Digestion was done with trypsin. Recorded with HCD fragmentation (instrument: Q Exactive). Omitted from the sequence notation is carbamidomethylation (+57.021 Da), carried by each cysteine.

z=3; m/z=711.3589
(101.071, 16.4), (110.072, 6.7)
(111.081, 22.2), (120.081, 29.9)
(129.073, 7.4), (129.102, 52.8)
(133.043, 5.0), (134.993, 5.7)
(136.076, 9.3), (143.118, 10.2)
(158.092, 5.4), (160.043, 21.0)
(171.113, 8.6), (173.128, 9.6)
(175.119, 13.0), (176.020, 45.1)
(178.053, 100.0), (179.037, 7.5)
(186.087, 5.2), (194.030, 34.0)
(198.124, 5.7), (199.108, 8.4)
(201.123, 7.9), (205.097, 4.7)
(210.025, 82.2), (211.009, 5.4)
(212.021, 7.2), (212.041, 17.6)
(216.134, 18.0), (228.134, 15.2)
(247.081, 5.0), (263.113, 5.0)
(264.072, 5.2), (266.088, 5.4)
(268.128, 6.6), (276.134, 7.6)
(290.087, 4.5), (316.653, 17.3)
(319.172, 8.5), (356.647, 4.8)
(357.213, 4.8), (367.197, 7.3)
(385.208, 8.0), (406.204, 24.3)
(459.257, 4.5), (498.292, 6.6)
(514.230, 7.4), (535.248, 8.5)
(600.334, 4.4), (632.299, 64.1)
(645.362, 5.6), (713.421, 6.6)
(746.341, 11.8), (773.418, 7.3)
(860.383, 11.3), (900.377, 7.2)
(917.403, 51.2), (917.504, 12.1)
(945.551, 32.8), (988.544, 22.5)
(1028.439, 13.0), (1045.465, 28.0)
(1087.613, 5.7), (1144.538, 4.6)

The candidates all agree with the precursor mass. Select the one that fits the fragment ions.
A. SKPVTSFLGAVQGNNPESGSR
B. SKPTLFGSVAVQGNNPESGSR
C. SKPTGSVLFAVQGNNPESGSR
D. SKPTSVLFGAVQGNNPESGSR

Best fit: D
Matched fragment ions of the b and y series: 18 for A, 17 for B, 17 for C and 20 for D.

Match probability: 0.99
Annotated peaks: y1 (175.119); y3 (319.172); y4 (406.204); y5 (535.248); y5²⁺ (268.128); y6 (632.299); y6²⁺ (316.653); y7 (746.341); y8 (860.383); y9 (917.403); y10 (1045.465); y11 (1144.538); b2 (216.134); b6 (600.334); b7 (713.421); b7²⁺ (357.213); b9 (917.504); b9²⁺ (459.257); b10 (988.544); b11 (1087.613); y1-NH3 (158.092); y9-NH3 (900.377); y10-NH3 (1028.439); y10-H2O²⁺ (514.230); b2-H2O (198.124); b2-NH3 (199.108); internal GAV (228.134); internal FGA (276.134); internal PTSV (385.208); internal PTSVL (498.292); internal PTSVLF (645.362); imm(Q) (101.071); imm(F) (120.081)